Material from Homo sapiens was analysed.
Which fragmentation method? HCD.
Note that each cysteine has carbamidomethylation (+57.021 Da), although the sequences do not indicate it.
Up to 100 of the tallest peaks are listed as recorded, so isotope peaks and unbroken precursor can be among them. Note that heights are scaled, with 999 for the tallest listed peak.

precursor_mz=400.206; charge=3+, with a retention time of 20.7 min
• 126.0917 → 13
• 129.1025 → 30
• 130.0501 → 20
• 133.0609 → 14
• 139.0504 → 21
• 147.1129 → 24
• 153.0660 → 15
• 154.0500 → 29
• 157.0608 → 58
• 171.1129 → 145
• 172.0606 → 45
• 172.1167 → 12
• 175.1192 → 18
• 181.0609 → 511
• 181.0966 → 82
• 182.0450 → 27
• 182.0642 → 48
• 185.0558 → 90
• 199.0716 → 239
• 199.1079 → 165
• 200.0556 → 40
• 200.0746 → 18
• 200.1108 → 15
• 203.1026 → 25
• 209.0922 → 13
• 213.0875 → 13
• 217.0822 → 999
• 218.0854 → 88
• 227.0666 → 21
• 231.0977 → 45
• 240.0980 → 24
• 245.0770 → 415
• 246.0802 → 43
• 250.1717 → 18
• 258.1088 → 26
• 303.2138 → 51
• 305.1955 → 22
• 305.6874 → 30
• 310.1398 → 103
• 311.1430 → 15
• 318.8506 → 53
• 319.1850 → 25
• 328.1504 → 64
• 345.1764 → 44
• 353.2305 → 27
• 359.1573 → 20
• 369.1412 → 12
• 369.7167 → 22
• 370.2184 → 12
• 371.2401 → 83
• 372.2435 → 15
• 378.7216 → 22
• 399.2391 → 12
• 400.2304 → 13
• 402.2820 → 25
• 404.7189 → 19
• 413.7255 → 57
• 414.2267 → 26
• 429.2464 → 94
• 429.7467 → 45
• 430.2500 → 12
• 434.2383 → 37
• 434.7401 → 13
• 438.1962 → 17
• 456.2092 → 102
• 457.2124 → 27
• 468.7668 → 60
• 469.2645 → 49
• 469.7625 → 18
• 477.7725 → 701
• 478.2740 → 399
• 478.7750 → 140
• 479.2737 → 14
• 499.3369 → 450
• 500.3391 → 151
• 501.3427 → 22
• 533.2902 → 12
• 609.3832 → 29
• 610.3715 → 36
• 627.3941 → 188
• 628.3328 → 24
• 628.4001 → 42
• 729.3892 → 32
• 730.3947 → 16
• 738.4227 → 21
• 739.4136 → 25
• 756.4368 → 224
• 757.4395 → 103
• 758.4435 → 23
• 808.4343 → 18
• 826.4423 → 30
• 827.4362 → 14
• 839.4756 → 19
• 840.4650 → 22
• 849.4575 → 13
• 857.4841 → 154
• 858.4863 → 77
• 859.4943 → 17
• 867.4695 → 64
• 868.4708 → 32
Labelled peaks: 147.11 = y1, 303.21 = y2, 402.28 = y3, 499.34 = y4, 250.17 = y4^2, 627.39 = y5, 756.44 = y6, 378.72 = y6^2, 857.48 = y7, 429.25 = y7^2, 477.77 = y8^2, 318.85 = y8^3, 245.08 = b2, 129.10 = y1-H2O, 610.37 = y5-NH3, 305.69 = y5-NH3^2, 738.42 = y6-H2O, 739.41 = y6-NH3, 369.72 = y6-H2O^2, 839.48 = y7-H2O, 840.47 = y7-NH3, 468.77 = y8-H2O^2, 533.29 = y9-H2O^2, 227.07 = b2-H2O, 217.08 = a2, 171.11 = internal PT-CO, 181.10 = internal PT-H2O, 199.11 = internal PT, 203.10 = internal TE-CO, 213.09 = internal TE-H2O, 231.10 = internal TE, 240.10 = internal EQ-H2O, 258.11 = internal EQ, 310.14 = internal EPT-H2O, 328.15 = internal EPT, 353.23 = internal PVR, 359.16 = internal TEQ, 456.21 = internal PTEQ, 172.12 = internal PT-CO M+1, 200.11 = internal PT M+1, 218.09 = a2 M+1, 246.08 = b2 M+1, 311.14 = internal EPT-H2O M+1, 319.19 = y8^3 M+1, 370.22 = y6-H2O^2 M+1, 429.75 = y7^2 M+1, 430.25 = y7^2 M+2, 457.21 = internal PTEQ M+1, 469.26 = y8-H2O^2 M+1, 469.76 = y8-H2O^2 M+2, 478.27 = y8^2 M+1, 478.78 = y8^2 M+2, 479.27 = y8^2 M+3, 500.34 = y4 M+1, 501.34 = y4 M+2, 628.40 = y5 M+1, 757.44 = y6 M+1, 758.44 = y6 M+2, 858.49 = y7 M+1, 859.49 = y7 M+2
Matches:
1) DEPTEQPVRK | very high
Mods: none
Formula: C50H83N15O19
Share of listed intensity explained: 76%
Bond coverage: 8 of 9
Protein: Jupiter microtubule associated homolog 1 (JPT1, Q9UK76)